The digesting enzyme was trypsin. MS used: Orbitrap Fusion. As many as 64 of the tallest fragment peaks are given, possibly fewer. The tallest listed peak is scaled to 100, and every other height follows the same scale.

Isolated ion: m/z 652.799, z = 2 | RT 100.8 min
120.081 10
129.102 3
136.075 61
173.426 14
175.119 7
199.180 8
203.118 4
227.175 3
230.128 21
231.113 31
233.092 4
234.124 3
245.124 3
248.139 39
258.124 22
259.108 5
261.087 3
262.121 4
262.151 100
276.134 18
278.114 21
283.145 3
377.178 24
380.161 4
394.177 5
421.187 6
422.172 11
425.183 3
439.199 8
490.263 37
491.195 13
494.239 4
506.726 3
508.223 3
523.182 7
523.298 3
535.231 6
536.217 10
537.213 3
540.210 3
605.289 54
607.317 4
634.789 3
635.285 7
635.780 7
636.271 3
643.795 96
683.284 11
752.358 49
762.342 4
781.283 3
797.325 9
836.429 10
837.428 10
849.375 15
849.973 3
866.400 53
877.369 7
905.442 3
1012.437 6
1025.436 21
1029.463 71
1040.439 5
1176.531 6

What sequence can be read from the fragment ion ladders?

The precursor, m/z 652.799 with charge state 2+, has neutral mass 1303.583 Da.

The y series goes from the C-terminus, and its starting value is water plus a proton (19.018):
y1 175.119: +156.101 = R
y2 262.151: +87.032 = S
y3 377.178: +115.027 = D
y4 490.263: +113.085 = L/I
y5 605.289: +115.026 = D
y6 752.358: +147.069 = F
y7 866.400: +114.042 = N
y8 1029.463: +163.063 = Y
y9 1176.531: +147.068 = F
Subtracting the last y ion from MH+: 128.06 = Q

The b ladder begins at 1.007 (a proton) and is read from the N-terminus:
b2 276.134: +275.127 = maybe F + Q, or K + M(+15.99); order not shown
b3 439.199: +163.065 = Y

matched_peptide = QFYNFDIDSR; calculated_mass = 1303.583 Da. The masses do not tell L from I, so that choice is not read from the ladders.

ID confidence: almost certain, 99%
Annotated peaks:
120.081  immonium F
136.075  immonium Y
175.119  y1
234.124  internal NF-CO
245.124  y2-NH3
248.139  a2
258.124  b2-H2O
259.108  b2-NH3
262.121  internal NF
262.151  y2
276.134  b2
278.114  internal YN
377.178  y3
421.187  b3-H2O
422.172  b3-NH3
425.183  internal FYN
439.199  b3
490.263  y4
506.726  y8-NH3²⁺
535.231  b4-H2O
536.217  b4-NH3
540.210  internal YNFD
605.289  y5
643.795  precursor-H2O²⁺
683.284  b5-NH3
752.358  y6
797.325  b6-H2O
849.375  y7-NH3
866.400  y7
1012.437  y8-NH3
1025.436  b8-H2O
1029.463  y8
1176.531  y9